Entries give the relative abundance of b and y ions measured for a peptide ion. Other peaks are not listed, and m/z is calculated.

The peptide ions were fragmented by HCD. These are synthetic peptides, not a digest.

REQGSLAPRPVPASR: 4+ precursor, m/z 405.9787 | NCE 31
175.119 0.100 y1;
207.608 0.030 b3²⁺;
215.624 0.070 y4²⁺;
236.119 0.010 b4²⁺;
262.151 0.030 y2;
279.635 0.020 b5²⁺;
286.151 0.090 b2;
333.188 0.100 y3;
391.735 0.030 y7²⁺;
414.210 0.090 b3;
430.241 0.220 y4;
440.262 1.000 y8²⁺;
471.231 0.200 b4;
475.780 0.660 y9²⁺;
498.273 0.040 b9²⁺;
532.322 0.400 y10²⁺;
558.263 0.260 b5;
575.838 0.080 y11²⁺;
596.333 0.060 b11²⁺;
604.349 0.090 y12²⁺;
626.362 0.220 y6;
671.347 0.200 b6

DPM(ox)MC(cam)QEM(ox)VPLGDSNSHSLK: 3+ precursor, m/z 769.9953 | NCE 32
147.113 0.090 y1;
213.087 0.050 b2;
347.229 0.060 y3;
360.122 0.100 b3;
472.725 0.050 y9²⁺;
484.288 0.060 y4;
491.163 0.080 b4;
529.267 0.050 y10²⁺;
571.320 0.050 y5;
577.794 0.510 y11²⁺;
627.328 0.050 y12²⁺;
651.194 0.100 b5;
685.363 0.050 y6;
772.395 0.140 y7;
779.252 0.170 b6;
887.422 0.080 y8;
908.295 0.300 b7;
944.443 0.540 y9;
1055.330 0.230 b8;
1057.527 0.220 y10;
1154.580 1.000 y11;
1253.648 0.050 y12

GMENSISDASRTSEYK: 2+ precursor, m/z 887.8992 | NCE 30
147.113 0.222 y1;
189.069 0.259 b2;
310.176 0.407 y2;
318.112 0.074 b3;
519.187 0.111 b5;
628.810 0.074 y11²⁺;
729.347 0.185 y13²⁺;
793.868 0.074 y14²⁺;
941.469 0.333 y8;
1056.496 0.222 y9;
1143.528 1.000 y10;
1148.500 0.074 b11;
1256.612 0.185 y11;
1343.644 0.185 y12;
1465.622 0.111 b14

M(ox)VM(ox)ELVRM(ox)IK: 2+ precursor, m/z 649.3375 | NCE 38
147.113 1.000 y1;
247.111 0.683 b2;
260.197 0.219 y2;
388.247 0.171 y6²⁺;
394.146 0.195 b3;
407.232 0.195 y3;
446.225 0.122 b7²⁺;
526.286 0.195 y8²⁺;
563.333 0.219 y4;
662.402 0.390 y5;
775.486 0.219 y6;
904.528 0.488 y7;
1051.564 0.171 y8

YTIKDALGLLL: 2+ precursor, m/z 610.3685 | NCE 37
132.102 0.360 y1;
245.186 0.780 y2;
265.118 0.170 b2;
431.737 0.060 b8²⁺;
506.297 0.040 b4;
621.324 0.180 b5;
692.361 0.140 b6;
805.445 0.090 b7;
862.467 1.000 b8;
975.551 0.570 b9

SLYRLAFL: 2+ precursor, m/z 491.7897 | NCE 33
132.102 0.230 y1;
201.123 0.120 b2;
260.648 0.020 b4²⁺;
279.170 0.220 y2;
352.708 0.030 b6²⁺;
520.288 0.150 b4;
619.393 0.110 y5;
633.372 0.160 b5;
704.409 0.630 b6;
782.456 1.000 y6;
851.477 0.420 b7;
895.540 0.020 y7

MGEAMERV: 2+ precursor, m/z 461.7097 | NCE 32
118.086 0.020 y1;
189.069 0.200 b2;
274.187 0.080 y2;
318.112 0.090 b3;
389.149 0.020 b4;
403.230 0.100 y3;
534.270 0.210 y4;
605.308 0.460 y5;
734.350 0.230 y6;
791.372 1.000 y7

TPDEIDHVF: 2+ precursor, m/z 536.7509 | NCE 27
166.086 0.110 y1;
199.108 0.140 b2;
265.155 0.140 y2;
314.135 0.060 b3;
402.214 0.060 y3;
404.677 0.750 b7²⁺;
437.701 0.010 y7²⁺;
443.177 0.070 b4;
454.211 0.330 b8²⁺;
486.227 1.000 y8²⁺;
517.241 0.080 y4;
556.261 0.030 b5;
630.325 0.100 y5;
671.288 0.110 b6;
759.367 0.090 y6;
808.347 0.440 b7;
874.394 0.350 y7;
907.416 0.030 b8;
971.447 0.110 y8

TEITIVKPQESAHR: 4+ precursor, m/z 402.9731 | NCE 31
156.593 0.030 y2²⁺;
175.119 0.150 y1;
231.098 0.370 b2;
235.627 0.020 y4²⁺;
275.472 0.020 y7³⁺;
300.148 0.030 y5²⁺;
312.178 0.070 y2;
344.182 0.030 b3;
351.193 0.020 y9³⁺;
364.178 0.020 y6²⁺;
388.888 0.020 y10³⁺;
412.704 0.580 y7²⁺;
445.229 0.040 b4;
470.247 0.150 y4;
476.752 0.420 y8²⁺;
526.286 0.300 y9²⁺;
582.828 0.150 y10²⁺;
599.290 0.130 y5;
633.352 0.300 y11²⁺;
657.382 0.230 b6;
727.348 0.090 y6;
824.401 1.000 y7;
952.496 0.100 y8;
1051.564 0.060 y9

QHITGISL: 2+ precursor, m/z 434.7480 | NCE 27
110.071 0.020 imm. H;
132.102 0.540 y1;
219.134 1.000 y2;
266.125 0.140 b2;
369.201 0.010 b7²⁺;
379.209 0.190 b3;
480.257 0.040 b4;
537.278 0.360 b5;
650.362 0.510 b6;
737.394 0.160 b7

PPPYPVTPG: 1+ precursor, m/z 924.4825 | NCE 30
173.092 0.550 y2;
195.113 0.130 b2;
274.140 0.120 y3;
455.229 0.470 b4;
470.261 0.250 y5;
552.282 0.040 b5;
633.324 0.040 y6;
651.350 0.100 b6;
730.377 0.150 y7;
752.398 0.140 b7;
827.430 1.000 y8;
849.451 0.030 b8